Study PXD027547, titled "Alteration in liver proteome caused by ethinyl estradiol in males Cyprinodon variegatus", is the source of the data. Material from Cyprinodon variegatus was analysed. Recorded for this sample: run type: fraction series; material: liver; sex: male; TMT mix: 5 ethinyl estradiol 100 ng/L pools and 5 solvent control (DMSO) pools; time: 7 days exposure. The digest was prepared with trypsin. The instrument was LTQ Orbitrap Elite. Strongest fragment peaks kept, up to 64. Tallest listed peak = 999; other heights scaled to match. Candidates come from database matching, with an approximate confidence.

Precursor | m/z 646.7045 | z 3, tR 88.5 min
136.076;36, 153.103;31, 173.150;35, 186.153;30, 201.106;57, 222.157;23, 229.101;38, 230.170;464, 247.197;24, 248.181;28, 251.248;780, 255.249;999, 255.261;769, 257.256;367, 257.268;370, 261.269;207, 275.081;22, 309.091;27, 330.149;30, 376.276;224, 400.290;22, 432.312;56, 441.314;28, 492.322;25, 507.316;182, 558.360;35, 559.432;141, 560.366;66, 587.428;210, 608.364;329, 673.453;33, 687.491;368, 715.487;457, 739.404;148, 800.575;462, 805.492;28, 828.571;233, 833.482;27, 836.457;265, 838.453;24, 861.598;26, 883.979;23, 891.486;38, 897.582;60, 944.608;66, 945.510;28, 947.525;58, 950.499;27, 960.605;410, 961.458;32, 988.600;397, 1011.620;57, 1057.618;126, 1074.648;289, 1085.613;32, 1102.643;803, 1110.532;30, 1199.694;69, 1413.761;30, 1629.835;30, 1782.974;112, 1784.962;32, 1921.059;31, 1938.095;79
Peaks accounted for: int(PM-CO) 201.106, int(PM) 229.101, cleaved tag 230.170, int(C[+57.0215]N) 275.081, int(PMT) 330.149, y1 376.276, y2 507.316, a1 559.432, b1 587.428, y3 608.364, a2 687.491, b2 715.487, y4 739.404, a3 800.575, b3 828.571, y5 836.457, y6 950.499, a4 960.605, b4 988.600, a5 1074.648, b5-NH3 1085.613, b5 1102.643, y7 1110.532, b6 1199.694, parent 1938.095
Leading candidate: [+229.1629]-K[+229.1629]QIC[+57.0215]NPMTMK[+229.1629]
Conf.: high, 99%
Lower-ranked matches: none close
Modifications: a TMT 6/10/11-plex tag on the N-terminus, a TMT 6/10/11-plex tag on K1, carbamidomethylation on C4 and a TMT 6/10/11-plex tag on K10 | Elemental formula: C75[13C]12H151N18[15N]3O21S3 | Calculated monoisotopic mass: 1937.0869 Da | Error: +2.5 ppm | Bonds covered: 9 of 9 | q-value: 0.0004 | From protein: Alanine--glyoxylate aminotransferase 2, mitochondrial (A0A3Q2D6X2) | Species: Cyprinodon variegatus | Measured neutral mass: 1937.092 Da